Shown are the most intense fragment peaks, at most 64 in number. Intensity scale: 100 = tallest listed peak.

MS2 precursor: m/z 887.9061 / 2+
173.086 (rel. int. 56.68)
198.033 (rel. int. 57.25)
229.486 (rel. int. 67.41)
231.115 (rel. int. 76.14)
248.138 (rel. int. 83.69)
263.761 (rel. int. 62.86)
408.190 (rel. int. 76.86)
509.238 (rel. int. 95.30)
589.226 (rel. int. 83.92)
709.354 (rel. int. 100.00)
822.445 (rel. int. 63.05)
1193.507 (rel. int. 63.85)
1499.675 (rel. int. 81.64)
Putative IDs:
* QFTNDMTDISITC[+57.0215]TK | strong
Calculated mass: 1773.7913 Da; Precursor mass error: +3.6 ppm; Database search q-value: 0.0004; Residues the ladder does not order: Q1-F2, T3-D8, S10-I11, C13-K15
Assignments: a2+ (248.14) | y3+ (408.19) | y4+ (509.24) | b5-NH3+ (589.23) | y6+ (709.35) | y7+ (822.45) | y13+ (1499.68)

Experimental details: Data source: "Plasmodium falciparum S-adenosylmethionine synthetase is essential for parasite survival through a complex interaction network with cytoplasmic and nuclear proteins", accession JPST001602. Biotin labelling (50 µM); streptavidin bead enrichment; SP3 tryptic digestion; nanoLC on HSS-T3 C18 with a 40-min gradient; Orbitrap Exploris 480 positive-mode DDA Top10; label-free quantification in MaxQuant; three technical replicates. Proteolysis was carried out with trypsin. The fragmentation method was HCD.